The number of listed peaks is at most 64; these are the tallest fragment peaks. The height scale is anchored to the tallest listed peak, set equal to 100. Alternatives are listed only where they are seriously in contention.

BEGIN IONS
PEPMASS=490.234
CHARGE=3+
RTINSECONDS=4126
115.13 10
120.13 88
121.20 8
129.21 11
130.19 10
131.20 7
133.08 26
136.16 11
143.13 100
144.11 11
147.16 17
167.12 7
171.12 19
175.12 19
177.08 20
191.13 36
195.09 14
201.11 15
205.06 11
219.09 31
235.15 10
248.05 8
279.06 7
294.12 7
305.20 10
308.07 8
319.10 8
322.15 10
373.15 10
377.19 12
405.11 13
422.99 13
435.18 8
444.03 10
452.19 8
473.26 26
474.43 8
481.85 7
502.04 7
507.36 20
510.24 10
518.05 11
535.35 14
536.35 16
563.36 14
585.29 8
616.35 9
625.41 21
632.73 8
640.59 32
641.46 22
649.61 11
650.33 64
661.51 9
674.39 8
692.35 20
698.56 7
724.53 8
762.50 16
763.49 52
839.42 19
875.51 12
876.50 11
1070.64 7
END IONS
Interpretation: FGFDDYVDHVVR 0.99
Formula: C68H93N17O20 | Matched intensity: 22% | Cleavages seen: 7 of 11 | Protein: Polyhydroxyalkanoate depolymerase (phaZ, A0A1P8QQE2)
Fragment annotation: 175.12: y1; 510.24: y4; 625.41: y5; 724.53: y6; 502.04: y8^2; 632.73: y10^2; 661.51: y11^2; 205.06: b2; 422.99: b7^2; 177.08: a2; 373.15: y3 or b6^2; 120.13: imm. F; 136.16: imm. Y

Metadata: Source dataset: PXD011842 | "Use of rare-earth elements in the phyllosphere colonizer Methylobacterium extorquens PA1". Sample species: Methylorubrum extorquens PA1. Protease for the digest: trypsin. MS instrument: Orbitrap Fusion | fragmentation: HCD. Low-resolution MS/MS; allow 0.5 m/z on fragment masses.